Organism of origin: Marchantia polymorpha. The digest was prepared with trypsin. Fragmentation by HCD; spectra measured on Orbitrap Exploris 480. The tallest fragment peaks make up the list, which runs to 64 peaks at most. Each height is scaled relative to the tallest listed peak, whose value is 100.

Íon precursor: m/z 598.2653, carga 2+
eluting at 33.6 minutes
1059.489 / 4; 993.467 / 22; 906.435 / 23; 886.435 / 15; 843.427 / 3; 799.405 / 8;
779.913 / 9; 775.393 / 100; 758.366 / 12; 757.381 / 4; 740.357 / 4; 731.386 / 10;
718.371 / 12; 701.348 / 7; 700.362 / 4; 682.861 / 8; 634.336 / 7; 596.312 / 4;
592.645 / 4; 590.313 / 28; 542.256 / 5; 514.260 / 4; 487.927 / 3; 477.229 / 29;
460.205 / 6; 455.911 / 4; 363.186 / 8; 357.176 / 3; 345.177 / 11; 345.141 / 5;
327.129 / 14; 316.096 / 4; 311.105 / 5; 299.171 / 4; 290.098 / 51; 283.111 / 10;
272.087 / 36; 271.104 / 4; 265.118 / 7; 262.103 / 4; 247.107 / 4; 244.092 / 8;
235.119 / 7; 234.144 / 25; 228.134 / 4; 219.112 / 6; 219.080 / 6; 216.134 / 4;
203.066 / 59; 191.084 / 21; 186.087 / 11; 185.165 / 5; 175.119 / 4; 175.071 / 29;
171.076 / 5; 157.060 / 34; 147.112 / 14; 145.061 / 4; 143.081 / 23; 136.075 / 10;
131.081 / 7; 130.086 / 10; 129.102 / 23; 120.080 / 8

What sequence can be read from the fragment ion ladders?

Precursor record: m/z 598.2653 | charge 2+ | neutral mass 1194.516 Da.

Here is the y series, read from the C-terminus and starting from water plus a proton (19.018):
y1 147.112: +128.094 = K
y2 234.144: +87.032 = S
y3 363.186: +129.042 = E
y4 477.229: +114.043 = N
y5 590.313: +113.084 = L/I
y6 718.371: +128.058 = Q
y7 775.393: +57.022 = G
y8 906.435: +131.042 = M
y9 993.467: +87.032 = S
Last y ion to MH+: 202.06 = a gap that may be D + S (this step gives no order)

With a proton (1.007) as the starting point, the b ladder from the N-terminus reads:
b2 203.066: +202.059 = a gap that may be A + M, or D + S (this step gives no order)
b3 290.098: +87.032 = S

Partial sequence: {202.059}SMGQLNESK. Leu and Ile weigh the same, so both are written L.

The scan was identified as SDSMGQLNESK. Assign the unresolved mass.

202.059 = SD (calculated 202.059)
The peptide's calculated mass is 1194.519 Da.

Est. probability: 99%
Fragment matches: y1 = 147.112, y2 = 234.144, y3 = 363.186, y4 = 477.229, y5 = 590.313, y6 = 718.371, y7 = 775.393, y8 = 906.435, y9 = 993.467, b2 = 203.066, b3 = 290.098, y1-H2O = 129.102, y1-NH3 = 130.086, y2-H2O = 216.134, y3-H2O = 345.177, y4-NH3 = 460.205, y6-H2O = 700.362, y6-NH3 = 701.348, y7-H2O = 757.381, y7-NH3 = 758.366, b3-H2O = 272.087, a2 = 175.071, a3 = 262.103, internal GQ = 186.087, internal SM-CO = 191.084, internal SM = 219.080, internal LN = 228.134, internal NE = 244.092, internal GQL = 299.171, internal LNE = 357.176